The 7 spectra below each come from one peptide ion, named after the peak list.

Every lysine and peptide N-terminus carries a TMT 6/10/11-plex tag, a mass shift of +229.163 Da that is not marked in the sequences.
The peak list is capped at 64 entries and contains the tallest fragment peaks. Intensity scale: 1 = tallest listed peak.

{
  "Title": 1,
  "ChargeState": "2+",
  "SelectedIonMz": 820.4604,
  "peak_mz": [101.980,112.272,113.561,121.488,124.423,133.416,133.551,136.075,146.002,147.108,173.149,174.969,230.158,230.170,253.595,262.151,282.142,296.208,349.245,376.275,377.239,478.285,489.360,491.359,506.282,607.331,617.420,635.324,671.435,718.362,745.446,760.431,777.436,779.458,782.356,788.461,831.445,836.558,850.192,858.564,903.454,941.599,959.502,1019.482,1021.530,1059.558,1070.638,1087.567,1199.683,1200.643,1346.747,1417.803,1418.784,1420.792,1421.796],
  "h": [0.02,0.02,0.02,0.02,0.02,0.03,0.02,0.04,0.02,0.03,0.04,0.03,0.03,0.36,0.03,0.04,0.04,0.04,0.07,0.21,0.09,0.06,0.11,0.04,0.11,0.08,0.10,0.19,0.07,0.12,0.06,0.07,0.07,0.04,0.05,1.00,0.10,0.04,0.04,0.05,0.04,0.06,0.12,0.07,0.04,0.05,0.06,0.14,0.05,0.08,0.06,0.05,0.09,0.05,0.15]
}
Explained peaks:
376.275: y(1)
489.360: y(2)
617.420: y(3)
858.564: y(5)
377.239: b(1)
506.282: b(2)
635.324: b(3)
782.356: b(4)
941.599: y(6)-CH4SO
1070.638: y(7)-CH4SO
1199.683: y(8)-CH4SO
718.362: b(4)-CH4SO
831.445: b(5)-CH4SO
959.502: b(6)-CH4SO
1087.567: b(7)-CH4SO
1200.643: b(8)-CH4SO
349.245: a(1)
478.285: a(2)
607.331: a(3)
788.461: precursor-CH4SO^2+
230.170: intact tag
Assignment: FEEM[+15.9949]IQQIK - 99%

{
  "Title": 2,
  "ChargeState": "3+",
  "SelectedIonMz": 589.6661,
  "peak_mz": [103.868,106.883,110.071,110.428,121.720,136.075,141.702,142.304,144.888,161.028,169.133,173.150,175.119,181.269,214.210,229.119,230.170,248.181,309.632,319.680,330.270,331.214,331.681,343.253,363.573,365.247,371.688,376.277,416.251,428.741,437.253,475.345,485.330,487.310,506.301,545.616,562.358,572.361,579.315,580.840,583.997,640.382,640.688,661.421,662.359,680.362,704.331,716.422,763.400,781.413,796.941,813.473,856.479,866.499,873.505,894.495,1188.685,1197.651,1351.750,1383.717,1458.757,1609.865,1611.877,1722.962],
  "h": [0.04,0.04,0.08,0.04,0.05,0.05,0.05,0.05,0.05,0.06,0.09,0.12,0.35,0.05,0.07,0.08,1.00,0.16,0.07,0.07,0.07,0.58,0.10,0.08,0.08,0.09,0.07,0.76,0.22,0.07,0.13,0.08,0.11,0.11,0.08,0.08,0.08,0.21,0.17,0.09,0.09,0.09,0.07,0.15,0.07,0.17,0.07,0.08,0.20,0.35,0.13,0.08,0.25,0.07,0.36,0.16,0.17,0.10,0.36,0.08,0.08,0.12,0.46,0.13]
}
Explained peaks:
175.119: y(1)
661.421: y(3)
331.214: y(3)^2+
873.505: y(5)
437.253: y(5)^2+
1188.685: y(8)
1351.750: y(9)
416.251: b(1)
579.315: b(2)
680.362: b(3)
781.413: b(4)
894.495: b(5)
796.941: b(9)^2+
856.479: y(5)-NH3
428.741: y(5)-NH3^2+
662.359: b(3)-H2O
763.400: b(4)-H2O
866.499: a(5)
583.997: precursor-NH3^3+
487.310: int KE
136.075: imm(Y)
230.170: intact tag
Assignment: WYTTLPDKER - 99%

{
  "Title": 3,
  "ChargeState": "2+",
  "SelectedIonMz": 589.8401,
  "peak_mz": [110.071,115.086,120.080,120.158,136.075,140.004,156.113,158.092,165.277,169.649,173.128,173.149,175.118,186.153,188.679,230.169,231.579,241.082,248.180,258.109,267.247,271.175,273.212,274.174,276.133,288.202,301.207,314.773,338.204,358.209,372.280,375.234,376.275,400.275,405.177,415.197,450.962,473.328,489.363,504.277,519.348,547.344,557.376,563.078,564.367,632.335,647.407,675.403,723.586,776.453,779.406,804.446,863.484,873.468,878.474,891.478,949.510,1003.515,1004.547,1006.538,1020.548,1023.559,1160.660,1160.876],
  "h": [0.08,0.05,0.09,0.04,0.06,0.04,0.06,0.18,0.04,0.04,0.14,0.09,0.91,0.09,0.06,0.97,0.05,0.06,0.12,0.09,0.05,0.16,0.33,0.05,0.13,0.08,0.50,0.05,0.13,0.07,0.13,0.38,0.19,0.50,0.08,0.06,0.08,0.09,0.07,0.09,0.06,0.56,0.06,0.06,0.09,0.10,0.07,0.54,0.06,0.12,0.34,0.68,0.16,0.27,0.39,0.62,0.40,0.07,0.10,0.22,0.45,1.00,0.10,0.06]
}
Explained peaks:
175.118: y(1)
288.202: y(2)
375.234: y(3)
504.277: y(4)
632.335: y(5)
779.406: y(6)
878.474: y(7)
301.207: b(1)
400.275: b(2)
547.344: b(3)
675.403: b(4)
804.446: b(5)
891.478: b(6)
158.092: y(1)-NH3
271.175: y(2)-NH3
358.209: y(3)-NH3
873.468: b(6)-H2O
273.212: a(1)
372.280: a(2)
519.348: a(3)
647.407: a(4)
776.453: a(5)
863.484: a(6)
258.109: int QE
276.133: int FQ
405.177: int FQE
120.080: imm(F)
230.169: intact tag
Assignment: AVFQESIR - 99%

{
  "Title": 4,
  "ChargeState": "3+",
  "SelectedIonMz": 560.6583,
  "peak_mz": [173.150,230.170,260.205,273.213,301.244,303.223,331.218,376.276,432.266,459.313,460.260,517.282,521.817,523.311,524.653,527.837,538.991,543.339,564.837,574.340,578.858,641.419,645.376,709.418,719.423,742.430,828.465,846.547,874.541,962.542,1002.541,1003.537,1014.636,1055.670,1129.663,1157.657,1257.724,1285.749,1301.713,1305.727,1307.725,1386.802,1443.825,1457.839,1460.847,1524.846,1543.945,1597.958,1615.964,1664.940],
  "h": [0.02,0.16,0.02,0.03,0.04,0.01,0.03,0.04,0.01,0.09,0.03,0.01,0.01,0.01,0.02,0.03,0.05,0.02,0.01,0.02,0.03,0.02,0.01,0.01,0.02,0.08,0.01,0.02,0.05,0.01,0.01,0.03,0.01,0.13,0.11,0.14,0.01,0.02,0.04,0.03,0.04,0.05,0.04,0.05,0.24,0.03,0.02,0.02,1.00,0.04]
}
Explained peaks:
376.276: y(1)
523.311: y(2)
331.218: b(1)
460.260: b(2)
517.282: b(3)
874.541: b(4)
521.817: b(6)^2+
1157.657: b(7)
459.313: y(2)-CH4SO
574.340: y(3)-CH4SO
645.376: y(4)-CH4SO
742.430: y(5)-CH4SO
1285.749: y(8)-CH4SO
303.223: a(1)
432.266: a(2)
846.547: a(4)
1129.663: a(7)
230.170: intact tag
Assignment: TEGKPADM[+15.9949]K - 90%

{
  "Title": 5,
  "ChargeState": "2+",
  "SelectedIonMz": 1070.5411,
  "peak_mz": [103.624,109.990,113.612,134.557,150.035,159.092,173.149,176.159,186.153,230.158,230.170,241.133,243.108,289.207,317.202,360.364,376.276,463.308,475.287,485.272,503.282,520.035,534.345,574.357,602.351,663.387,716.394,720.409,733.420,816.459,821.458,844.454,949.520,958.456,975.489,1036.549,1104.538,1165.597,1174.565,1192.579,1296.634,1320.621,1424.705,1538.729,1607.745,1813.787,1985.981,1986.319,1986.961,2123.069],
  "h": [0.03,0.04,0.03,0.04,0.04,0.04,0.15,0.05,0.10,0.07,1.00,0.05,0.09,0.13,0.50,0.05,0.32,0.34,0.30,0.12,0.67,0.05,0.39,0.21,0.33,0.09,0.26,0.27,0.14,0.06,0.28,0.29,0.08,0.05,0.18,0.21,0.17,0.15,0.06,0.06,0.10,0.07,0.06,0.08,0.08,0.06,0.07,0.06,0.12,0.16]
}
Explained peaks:
376.276: y(1)
463.308: y(2)
534.345: y(3)
663.387: y(4)
720.409: y(5)
821.458: y(6)
949.520: y(7)
1036.549: y(8)
1165.597: y(9)
1296.634: y(10)
1424.705: y(11)
1538.729: y(12)
317.202: b(1)
503.282: b(2)
602.351: b(3)
716.394: b(4)
844.454: b(5)
975.489: b(6)
1104.538: b(7)
485.272: b(2)-H2O
289.207: a(1)
475.287: a(2)
574.357: a(3)
816.459: a(5)
243.108: int NQ
159.092: imm(W)
230.170: intact tag
Assignment: SWVNQMESQTGEASK - 99%

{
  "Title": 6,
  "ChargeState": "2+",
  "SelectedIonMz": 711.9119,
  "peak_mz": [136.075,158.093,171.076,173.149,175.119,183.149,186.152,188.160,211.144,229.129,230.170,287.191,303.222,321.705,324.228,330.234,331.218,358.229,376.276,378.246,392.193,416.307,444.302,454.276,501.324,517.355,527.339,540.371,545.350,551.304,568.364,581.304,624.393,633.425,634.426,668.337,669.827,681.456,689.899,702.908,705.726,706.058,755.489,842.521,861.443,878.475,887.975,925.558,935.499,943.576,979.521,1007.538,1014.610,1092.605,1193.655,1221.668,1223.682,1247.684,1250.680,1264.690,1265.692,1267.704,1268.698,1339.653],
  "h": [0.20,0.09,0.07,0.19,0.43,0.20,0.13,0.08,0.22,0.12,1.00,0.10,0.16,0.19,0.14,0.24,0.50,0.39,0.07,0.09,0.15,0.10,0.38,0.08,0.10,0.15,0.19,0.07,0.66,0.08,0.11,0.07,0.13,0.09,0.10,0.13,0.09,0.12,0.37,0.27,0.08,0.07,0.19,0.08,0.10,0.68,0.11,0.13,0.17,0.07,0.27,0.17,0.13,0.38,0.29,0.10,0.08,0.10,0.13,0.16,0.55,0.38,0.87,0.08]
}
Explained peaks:
175.119: y(1)
581.304: y(5)
668.337: y(6)
878.475: y(8)
979.521: y(9)
1092.605: y(10)
331.218: b(1)
444.302: b(2)
545.350: b(3)
755.489: b(5)
842.521: b(6)
943.576: b(7)
1014.610: b(8)
158.093: y(1)-NH3
229.129: y(2)-NH3
392.193: y(3)-NH3
861.443: y(8)-NH3
527.339: b(3)-H2O
624.393: b(4)-H2O
925.558: b(7)-H2O
303.222: a(1)
416.307: a(2)
517.355: a(3)
702.908: precursor-H2O^2+
183.149: int PI-CO
211.144: int PI
136.075: imm(Y)
230.170: intact tag
Assignment: TLTPISTAYAR - 99%

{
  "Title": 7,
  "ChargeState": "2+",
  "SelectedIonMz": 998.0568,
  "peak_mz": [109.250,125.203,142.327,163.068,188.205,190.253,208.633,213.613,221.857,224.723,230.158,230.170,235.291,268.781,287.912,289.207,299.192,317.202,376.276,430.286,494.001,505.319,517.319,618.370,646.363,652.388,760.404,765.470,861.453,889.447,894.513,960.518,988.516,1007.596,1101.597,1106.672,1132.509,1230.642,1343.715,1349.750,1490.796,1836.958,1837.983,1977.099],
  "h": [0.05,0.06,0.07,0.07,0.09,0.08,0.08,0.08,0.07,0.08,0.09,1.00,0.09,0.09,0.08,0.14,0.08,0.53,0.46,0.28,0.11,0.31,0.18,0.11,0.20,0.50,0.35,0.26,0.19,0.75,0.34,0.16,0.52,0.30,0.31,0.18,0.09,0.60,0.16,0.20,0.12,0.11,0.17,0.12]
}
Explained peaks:
376.276: y(1)
505.319: y(2)
652.388: y(3)
765.470: y(4)
894.513: y(5)
1007.596: y(6)
1106.672: y(7)
1349.750: y(9)
317.202: b(1)
430.286: b(2)
517.319: b(3)
646.363: b(4)
760.404: b(5)
889.447: b(6)
988.516: b(7)
1101.597: b(8)
1230.642: b(9)
1343.715: b(10)
1490.796: b(11)
289.207: a(1)
618.370: a(4)
861.453: a(6)
960.518: a(7)
230.170: intact tag
Assignment: SLSENEVLELFEK - 99%

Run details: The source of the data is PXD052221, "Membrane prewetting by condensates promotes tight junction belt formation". The biological source of the sample is Canis lupus familiaris. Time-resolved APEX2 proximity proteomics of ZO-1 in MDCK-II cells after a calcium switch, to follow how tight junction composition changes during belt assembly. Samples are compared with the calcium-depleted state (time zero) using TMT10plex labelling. Protease: trypsin. Instrument of acquisition: Orbitrap Fusion Lumos.